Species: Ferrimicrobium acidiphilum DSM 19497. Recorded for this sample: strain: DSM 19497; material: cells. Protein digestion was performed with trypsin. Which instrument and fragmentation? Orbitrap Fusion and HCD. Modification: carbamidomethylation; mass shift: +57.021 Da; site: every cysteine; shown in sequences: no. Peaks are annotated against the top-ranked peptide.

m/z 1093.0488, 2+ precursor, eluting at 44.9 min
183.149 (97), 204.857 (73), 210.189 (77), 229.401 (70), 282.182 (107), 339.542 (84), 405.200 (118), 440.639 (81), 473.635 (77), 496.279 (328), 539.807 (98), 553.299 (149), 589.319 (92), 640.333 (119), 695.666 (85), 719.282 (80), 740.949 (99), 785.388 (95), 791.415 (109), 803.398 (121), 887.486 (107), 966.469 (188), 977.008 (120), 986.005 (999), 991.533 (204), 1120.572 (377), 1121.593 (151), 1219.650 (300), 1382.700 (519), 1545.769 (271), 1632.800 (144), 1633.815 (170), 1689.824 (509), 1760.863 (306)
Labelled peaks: 405.20 y3 +EEK | 589.32 y5 +AI | 791.42 y7 +TT | 991.53 y9 +SL | 1120.57 y10 +E | 1219.65 y11 +V | 1382.70 y12 +Y | 1545.77 y13 +Y | 1632.80 y14 +S | 1689.82 y15 +G | 1760.86 y16 +A | 986.01 y18(2+) +PL | 496.28 b5 | 553.30 b6 +G | 640.33 b7 +S | 803.40 b8 +Y | 966.47 b9 +Y | 887.49 y8-NH3 | 977.01 y18-H2O(2+) | 785.39 b8-H2O | 282.18 internal PLA | 1633.82 y14 13C
Peptide call: VDPLAGSYYVESLTTAIEEK
P(correct): 0.99
Modified residues: none | Formula: C98H153N21O35 | Monoisotopic mass: 2184.0838 Da | Mass error: -0.3 ppm | Explained intensity: 84% | Backbone bonds with an ion: 12 of 19 | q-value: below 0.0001 | Protein match: Methylmalonyl-CoA mutase (scpA1, A0A0D8FXW3) | Protein positions: 368-387 | Taxon: Ferrimicrobium acidiphilum | Neutral mass: 2184.083 Da | Cleavage: one end was not made by the enzyme | Order not fixed by the main ion series: V1-D2, P3-L4, S12-L13, A16-I17, E18-K20